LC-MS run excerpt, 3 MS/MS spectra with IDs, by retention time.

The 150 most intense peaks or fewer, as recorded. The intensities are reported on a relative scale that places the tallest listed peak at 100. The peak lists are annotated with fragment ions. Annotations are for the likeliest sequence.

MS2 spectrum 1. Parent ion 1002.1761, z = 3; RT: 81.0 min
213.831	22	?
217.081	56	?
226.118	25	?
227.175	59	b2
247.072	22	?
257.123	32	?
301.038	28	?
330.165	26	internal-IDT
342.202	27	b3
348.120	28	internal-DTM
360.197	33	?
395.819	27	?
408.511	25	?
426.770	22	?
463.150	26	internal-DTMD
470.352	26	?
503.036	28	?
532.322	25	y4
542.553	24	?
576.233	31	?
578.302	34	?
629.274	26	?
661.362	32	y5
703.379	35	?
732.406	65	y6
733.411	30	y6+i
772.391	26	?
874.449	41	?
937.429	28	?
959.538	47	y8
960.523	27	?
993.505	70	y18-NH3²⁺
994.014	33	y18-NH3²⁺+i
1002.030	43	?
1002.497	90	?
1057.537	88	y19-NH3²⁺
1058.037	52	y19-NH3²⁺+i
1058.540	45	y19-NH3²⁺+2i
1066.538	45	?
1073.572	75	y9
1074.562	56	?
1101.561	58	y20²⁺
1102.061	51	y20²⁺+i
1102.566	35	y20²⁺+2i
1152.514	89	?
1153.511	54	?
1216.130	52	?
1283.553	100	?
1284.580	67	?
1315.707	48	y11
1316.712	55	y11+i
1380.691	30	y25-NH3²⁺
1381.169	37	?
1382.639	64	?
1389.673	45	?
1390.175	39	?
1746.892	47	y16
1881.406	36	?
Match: IIDTMDLAQQQGSSTVNKNQVAELMLR via the M+1 peak 85%

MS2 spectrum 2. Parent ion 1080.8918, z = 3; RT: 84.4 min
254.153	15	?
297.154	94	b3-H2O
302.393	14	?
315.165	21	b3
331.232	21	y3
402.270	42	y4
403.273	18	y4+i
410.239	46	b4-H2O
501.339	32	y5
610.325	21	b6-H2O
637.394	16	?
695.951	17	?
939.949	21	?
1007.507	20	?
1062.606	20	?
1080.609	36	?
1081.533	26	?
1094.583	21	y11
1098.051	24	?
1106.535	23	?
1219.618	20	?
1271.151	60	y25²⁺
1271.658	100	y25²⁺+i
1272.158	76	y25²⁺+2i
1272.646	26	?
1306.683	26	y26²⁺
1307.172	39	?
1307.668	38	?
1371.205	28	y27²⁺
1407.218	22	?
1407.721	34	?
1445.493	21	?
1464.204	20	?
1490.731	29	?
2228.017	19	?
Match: NVTLAEAPSYGRPGILYNAASSGSQAYVALAK via the M+1 peak 90%

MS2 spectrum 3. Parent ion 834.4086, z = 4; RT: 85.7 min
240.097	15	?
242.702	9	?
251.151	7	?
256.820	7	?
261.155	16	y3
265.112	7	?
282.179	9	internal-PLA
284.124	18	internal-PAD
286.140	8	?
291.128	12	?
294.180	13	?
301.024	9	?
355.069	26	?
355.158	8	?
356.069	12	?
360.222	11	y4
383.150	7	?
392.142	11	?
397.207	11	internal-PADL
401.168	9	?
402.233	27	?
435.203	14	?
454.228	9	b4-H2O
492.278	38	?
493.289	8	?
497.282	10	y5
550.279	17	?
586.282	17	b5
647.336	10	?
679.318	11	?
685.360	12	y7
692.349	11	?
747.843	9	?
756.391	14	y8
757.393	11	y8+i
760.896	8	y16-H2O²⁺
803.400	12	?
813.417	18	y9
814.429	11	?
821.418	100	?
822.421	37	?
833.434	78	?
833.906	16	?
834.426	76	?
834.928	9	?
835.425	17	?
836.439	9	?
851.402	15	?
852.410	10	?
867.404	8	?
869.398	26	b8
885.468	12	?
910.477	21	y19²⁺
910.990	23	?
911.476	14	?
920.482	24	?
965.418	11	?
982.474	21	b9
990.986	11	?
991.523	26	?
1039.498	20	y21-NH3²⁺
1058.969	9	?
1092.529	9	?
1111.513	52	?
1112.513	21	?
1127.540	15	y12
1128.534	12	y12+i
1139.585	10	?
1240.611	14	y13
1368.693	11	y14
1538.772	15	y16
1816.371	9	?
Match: TIEQNPADLVASDC[Carbamidomethyl]PLAGLQLDQAGASTHVGGK via the M+1 peak 90%

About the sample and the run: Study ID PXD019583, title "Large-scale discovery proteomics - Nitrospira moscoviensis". The sample analysed here came from Nitrospira moscoviensis. Sample details: run type: fraction series; strain: M-1; genome: NZ_CP011801.1; material: cells; medium: NOB mineral salts medium with nitrite; setting: membrane bioreactor, steady state; extract: soluble protein fraction, high pH reversed-phase fractionated; fraction: high pH fraction 6. Peptides were produced with trypsin as the protease. Which instrument? Q Exactive.